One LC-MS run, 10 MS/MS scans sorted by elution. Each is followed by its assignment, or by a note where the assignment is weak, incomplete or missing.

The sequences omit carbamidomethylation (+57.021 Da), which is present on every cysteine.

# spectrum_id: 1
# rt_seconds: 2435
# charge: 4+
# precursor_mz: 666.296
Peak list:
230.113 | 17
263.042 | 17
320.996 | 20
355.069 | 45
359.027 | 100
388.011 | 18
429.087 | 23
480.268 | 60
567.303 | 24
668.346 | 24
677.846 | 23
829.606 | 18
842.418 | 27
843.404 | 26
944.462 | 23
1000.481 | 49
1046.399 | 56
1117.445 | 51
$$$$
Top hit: GATREADDDDAVESTQGTSSTSPHAR via the M+1 peak (90%)
Peaks accounted for:
b3: 230.113
y4: 480.268
y5: 567.303
y6: 668.346
y8: 842.418
y10: 1000.481
b10: 1046.399
b11: 1117.445

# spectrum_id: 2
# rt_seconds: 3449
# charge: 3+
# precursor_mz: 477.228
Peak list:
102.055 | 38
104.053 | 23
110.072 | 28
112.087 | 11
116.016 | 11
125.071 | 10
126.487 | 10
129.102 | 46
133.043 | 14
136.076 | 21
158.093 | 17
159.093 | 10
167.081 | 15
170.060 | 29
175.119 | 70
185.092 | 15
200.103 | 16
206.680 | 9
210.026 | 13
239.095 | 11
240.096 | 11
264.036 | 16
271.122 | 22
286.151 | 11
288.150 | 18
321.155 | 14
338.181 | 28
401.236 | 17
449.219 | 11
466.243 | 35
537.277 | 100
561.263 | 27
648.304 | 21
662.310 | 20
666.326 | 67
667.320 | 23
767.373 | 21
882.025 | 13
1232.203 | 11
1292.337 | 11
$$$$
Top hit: MRLCTTEAQYR via the M+1 peak (90%)
Peaks accounted for:
immonium E: 102.055
immonium M: 104.053
immonium R-NH3: 112.087
immonium C(cam): 133.043
immonium Y: 136.076
y1-NH3: 158.093
y1: 175.119
int AQ: 200.103
b2-NH3: 271.122
b2: 288.150
y2-NH3: 321.155
y2: 338.181
b3: 401.236
y3-NH3: 449.219
y3: 466.243
y4: 537.277
b4: 561.263
y5-H2O: 648.304
b5: 662.310
y5: 666.326
y6: 767.373

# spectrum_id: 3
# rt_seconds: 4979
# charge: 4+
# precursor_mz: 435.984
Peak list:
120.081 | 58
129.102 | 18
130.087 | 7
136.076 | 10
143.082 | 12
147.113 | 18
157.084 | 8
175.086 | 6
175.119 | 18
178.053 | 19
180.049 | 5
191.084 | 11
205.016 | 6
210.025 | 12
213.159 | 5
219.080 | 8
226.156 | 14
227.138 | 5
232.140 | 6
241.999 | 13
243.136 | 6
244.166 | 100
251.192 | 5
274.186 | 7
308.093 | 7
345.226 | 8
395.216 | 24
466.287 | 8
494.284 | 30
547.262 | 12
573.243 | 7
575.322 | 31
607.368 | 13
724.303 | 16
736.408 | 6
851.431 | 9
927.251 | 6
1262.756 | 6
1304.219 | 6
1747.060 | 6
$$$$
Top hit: RTHVLEDNTVSMIPK via the M+1 peak (99%)
Peaks accounted for:
y1-H2O: 129.102
y1-NH3: 130.087
y1: 147.113
int SM-CO: 191.084
int VL: 213.159
int SM: 219.080
y2-H2O: 226.156
y2-NH3: 227.138
int LE: 243.136
y2: 244.166
b3: 395.216
a4: 466.287
b4: 494.284
y5: 575.322
b5: 607.368
b6: 736.408
b7: 851.431

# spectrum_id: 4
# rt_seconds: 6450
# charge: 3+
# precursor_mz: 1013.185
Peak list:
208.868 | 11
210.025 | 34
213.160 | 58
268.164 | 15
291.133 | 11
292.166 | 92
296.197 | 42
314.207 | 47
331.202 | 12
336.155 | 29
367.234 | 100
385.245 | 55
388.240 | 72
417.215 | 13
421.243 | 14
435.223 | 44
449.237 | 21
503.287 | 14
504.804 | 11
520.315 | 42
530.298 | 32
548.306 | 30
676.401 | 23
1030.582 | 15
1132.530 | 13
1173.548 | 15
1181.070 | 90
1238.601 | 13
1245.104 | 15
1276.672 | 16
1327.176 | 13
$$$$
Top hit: VLTAYKPSGLPCYAASQVNAVAASGGDGRR via the M+1 peak (90%)
Peaks accounted for:
b2: 213.160
int GLP: 268.164
int YK: 292.166
b3-H2O: 296.197
b3: 314.207
int TAY: 336.155
b4-H2O: 367.234
b4: 385.245
y3: 388.240
int LTAY: 449.237
a5: 520.315
b5-H2O: 530.298
b5: 548.306
b6: 676.401
b10: 1030.582
y23 2+: 1132.530
y24 2+: 1181.070
y25 2+: 1245.104

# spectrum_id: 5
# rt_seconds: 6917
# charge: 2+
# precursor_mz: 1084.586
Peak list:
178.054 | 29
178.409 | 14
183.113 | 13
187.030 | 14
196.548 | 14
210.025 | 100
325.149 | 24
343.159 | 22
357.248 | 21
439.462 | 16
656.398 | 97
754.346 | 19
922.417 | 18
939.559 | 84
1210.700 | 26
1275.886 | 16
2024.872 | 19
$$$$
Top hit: EVNLNNSSVSAIPSVPTTPLK via the M+1 peak (90%)
Peaks accounted for:
b3-H2O: 325.149
b3: 343.159
y3: 357.248
y6: 656.398
y9: 939.559
y12: 1210.700

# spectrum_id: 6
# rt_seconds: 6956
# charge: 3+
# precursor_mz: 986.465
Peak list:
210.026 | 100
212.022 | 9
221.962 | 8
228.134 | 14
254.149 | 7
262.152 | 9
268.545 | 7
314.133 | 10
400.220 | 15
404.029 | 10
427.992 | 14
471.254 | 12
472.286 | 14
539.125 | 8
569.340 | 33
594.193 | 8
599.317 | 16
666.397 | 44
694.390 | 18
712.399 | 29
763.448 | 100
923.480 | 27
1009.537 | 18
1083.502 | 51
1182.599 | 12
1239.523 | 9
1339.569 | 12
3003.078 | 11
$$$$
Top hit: ATVQAQLPTDVGVSCSCVCCPPPPLSR via the M+1 peak (90%)
Peaks accounted for:
y4-NH3 2+: 228.134
b3-H2O: 254.149
y2: 262.152
int PTD: 314.133
b4: 400.220
b5: 471.254
y4: 472.286
y5: 569.340
b6: 599.317
y6: 666.397
b7-H2O: 694.390
b7: 712.399
y7: 763.448
y8: 923.480
y9: 1083.502
y10: 1182.599

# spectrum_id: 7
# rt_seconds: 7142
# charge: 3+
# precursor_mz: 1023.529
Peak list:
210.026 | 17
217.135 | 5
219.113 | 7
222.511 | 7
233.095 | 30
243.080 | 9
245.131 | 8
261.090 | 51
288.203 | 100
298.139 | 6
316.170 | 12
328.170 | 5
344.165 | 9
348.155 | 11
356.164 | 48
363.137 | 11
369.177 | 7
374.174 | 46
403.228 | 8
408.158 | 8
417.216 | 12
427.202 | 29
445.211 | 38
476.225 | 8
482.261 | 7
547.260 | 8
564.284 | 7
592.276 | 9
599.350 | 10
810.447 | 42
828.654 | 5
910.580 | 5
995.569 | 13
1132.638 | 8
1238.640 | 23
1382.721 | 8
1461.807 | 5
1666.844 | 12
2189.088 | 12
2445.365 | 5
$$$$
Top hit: EMLAFPEAALLQNKESYHGKPNPVDLR via the M+1 peak (90%)
Peaks accounted for:
int ML-CO: 217.135
int AF: 219.113
a2: 233.095
b2-H2O: 243.080
int ML: 245.131
b2: 261.090
y2: 288.203
int PEA: 298.139
int MLA: 316.170
b3-H2O: 356.164
int PEAA: 369.177
b3: 374.174
y3: 403.228
a4: 417.216
b4-H2O: 427.202
b4: 445.211
int PEAAL: 482.261
a5: 564.284
b5: 592.276
y5: 599.350
y7: 810.447
y9: 995.569
y10: 1132.638
y22 2+: 1238.640
y12: 1382.721

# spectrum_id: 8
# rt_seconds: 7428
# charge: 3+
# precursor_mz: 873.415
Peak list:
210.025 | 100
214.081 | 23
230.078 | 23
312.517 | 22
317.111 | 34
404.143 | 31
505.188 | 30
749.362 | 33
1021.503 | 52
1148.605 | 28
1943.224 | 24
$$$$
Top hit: SSGGDTAAMQLTPHDVPFLDDMRR via the M+1 peak (60%)
Peaks accounted for:
b3-H2O: 214.081
int GGD: 230.078
int SGGD: 317.111
b5: 404.143
b6: 505.188
y12 2+: 749.362
y17 2+: 1021.503
y9: 1148.605

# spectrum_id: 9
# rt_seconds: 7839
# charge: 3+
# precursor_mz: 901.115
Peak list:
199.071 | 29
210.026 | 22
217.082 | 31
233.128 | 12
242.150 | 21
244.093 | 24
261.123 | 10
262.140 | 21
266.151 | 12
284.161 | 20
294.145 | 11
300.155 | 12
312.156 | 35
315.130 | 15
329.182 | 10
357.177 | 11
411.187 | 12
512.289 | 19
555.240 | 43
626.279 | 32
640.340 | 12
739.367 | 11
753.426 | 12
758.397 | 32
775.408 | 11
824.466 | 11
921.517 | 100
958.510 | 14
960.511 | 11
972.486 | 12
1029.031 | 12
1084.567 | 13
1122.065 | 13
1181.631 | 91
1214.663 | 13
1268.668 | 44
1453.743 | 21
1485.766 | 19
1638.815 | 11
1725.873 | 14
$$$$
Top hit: ESIQDALFASGGAGQSPYPALQHIDK via the M+1 peak (99%)
Peaks accounted for:
b2-H2O: 199.071
b2: 217.082
int PY-CO: 233.128
int IQ: 242.150
int QD: 244.093
int PY: 261.123
y2: 262.140
int DAL: 300.155
b3-H2O: 312.156
int QDA: 315.130
int SIQ: 329.182
int IQD: 357.177
y4: 512.289
b5-H2O: 555.240
b6-H2O: 626.279
y5: 640.340
b7-H2O: 739.367
y6: 753.426
y7: 824.466
y8: 921.517
y19 2+: 972.486
y20 2+: 1029.031
y9: 1084.567
y22 2+: 1122.065
y10: 1181.631
y11: 1268.668
y13: 1453.743
y16: 1638.815
y17: 1725.873

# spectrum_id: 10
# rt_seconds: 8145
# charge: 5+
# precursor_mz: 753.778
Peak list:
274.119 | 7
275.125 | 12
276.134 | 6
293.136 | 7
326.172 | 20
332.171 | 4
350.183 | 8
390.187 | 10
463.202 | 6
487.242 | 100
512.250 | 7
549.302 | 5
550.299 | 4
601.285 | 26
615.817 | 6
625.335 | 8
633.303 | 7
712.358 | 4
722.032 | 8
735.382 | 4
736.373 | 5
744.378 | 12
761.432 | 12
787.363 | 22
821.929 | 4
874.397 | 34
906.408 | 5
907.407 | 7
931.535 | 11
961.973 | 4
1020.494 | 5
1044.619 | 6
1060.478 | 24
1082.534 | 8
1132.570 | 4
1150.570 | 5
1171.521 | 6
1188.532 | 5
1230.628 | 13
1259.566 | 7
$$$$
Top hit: QIPVEWLSATADHKPVSTMALEVAQWSWNPPHH via the M+2 peak (90%)
Peaks accounted for:
int WS: 274.119
y2-H2O: 275.125
y2: 293.136
int PVE: 326.172
int PPH: 332.171
y3: 390.187
y4: 487.242
int PVEW: 512.250
b5-H2O: 549.302
y5: 601.285
int PVEWL: 625.335
b6-H2O: 735.382
b6-NH3: 736.373
y6: 787.363
y7: 874.397
y8: 1060.478
y9: 1188.532
y10: 1259.566

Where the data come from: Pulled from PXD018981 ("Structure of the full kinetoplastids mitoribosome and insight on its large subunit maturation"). Species in the dataset: Leishmania tarentolae and Trypanosoma cruzi cruzi. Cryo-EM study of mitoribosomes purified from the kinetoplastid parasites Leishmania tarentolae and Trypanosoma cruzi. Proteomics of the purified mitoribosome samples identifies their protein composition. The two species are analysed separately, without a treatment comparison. The peptides result from digestion with trypsin. Setup: Q Exactive, HCD.